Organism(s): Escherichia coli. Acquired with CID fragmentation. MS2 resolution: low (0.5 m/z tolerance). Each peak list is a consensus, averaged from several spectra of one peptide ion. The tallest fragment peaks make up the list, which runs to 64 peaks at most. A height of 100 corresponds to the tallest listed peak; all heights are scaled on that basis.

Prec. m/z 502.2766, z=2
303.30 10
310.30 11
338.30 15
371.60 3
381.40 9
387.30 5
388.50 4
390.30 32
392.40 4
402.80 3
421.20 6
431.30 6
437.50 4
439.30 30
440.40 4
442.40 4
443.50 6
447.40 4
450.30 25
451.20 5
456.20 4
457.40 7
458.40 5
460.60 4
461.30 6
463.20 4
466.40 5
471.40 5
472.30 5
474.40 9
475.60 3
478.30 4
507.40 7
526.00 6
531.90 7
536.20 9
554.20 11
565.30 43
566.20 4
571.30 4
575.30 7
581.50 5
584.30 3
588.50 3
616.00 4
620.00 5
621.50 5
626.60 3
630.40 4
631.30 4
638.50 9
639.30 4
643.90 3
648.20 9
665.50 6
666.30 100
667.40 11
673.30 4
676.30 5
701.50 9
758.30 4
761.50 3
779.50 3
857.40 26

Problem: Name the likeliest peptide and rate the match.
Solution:
* E[-18.0106]LITDFGVK (99%)

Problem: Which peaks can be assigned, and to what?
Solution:
303.30 → y3
310.30 → a3
338.30 → b3
381.40 → y7-H2O(2+)
390.30 → y7(2+)
421.20 → b4-H2O
439.30 → b4
440.40 → b4 13C
450.30 → y4
451.20 → y4 13C
536.20 → b5-H2O
554.20 → b5
565.30 → y5
566.20 → y5 13C
666.30 → y6
667.40 → y6 13C
701.50 → b6
758.30 → b7
761.50 → y7-H2O
779.50 → y7
857.40 → b8

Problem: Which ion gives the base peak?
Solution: Peak m/z 666.30 -> y6: the last 6 residues (TDFGVK), charge 1+.